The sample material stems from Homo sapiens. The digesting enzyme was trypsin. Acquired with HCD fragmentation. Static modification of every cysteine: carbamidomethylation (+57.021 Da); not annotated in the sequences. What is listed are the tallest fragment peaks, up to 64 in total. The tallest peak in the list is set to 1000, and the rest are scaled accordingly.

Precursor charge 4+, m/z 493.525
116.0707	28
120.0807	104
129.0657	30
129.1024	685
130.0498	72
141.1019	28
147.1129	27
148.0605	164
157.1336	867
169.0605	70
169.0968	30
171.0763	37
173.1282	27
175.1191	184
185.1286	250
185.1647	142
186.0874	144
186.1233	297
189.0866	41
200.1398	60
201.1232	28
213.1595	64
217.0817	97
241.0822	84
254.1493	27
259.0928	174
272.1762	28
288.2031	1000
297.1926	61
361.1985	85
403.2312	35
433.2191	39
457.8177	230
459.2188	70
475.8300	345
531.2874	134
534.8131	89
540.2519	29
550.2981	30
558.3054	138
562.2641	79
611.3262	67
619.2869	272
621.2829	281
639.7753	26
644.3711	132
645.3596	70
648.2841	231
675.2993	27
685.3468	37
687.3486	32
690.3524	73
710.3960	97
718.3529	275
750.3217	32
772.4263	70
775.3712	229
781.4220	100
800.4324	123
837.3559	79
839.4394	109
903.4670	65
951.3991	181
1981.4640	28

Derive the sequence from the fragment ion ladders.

Precursor m/z = 493.525, charge = 4+, neutral mass = 1970.071 Da.

The y-ion series, read from the C-terminus, with a start of 19.018 (water plus a proton):
y1 175.1191: +156.1013 = R
y2 288.2031: +113.0840 = L/I
y3 403.2312: +115.0281 = D
y4 531.2874: +128.0562 = Q
y5 644.3711: +113.0837 = L/I
y6 772.4263: +128.0552 = Q
MH+ - last y ion: 1198.65 = residues left unassigned

b ladder (N-terminus first), start = proton (1.007):
b? 433.2191: +432.2118 = residues left unassigned
b? 562.2641: +129.0450 = E
b? 619.2869: +57.0228 = G
b? 718.3529: +99.0660 = V
b? 775.3712: +57.0183 = G
b? 903.4670: +128.0958 = K

b 903.4670 plus y 772.4263 differs from the neutral mass plus two protons by 296.19 = residues left unassigned

These steps get as far as <gap 432.2118>EGVGK<gap 296.19>QLQDLR, leaving the gaps open. L = Leu or Ile.

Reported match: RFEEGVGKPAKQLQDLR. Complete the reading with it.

432.2118 = RFE (calculated 432.212)
296.19 = PAK (calculated 296.185)
Whole peptide: calculated 1970.070 Da, measured 1970.071.

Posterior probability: 0.99
Fragment matches: {"120.08": "imm(F)", "175.12": "y1+", "288.20": "y2+", "297.19": "internal KPA", "403.23": "y3+", "433.22": "b3+", "531.29": "y4+", "534.81": "y9++", "562.26": "b4+", "619.29": "b5+", "644.37": "y5+", "690.35": "a6+", "718.35": "b6+", "772.43": "y6+", "775.37": "b7+", "903.47": "b8+"}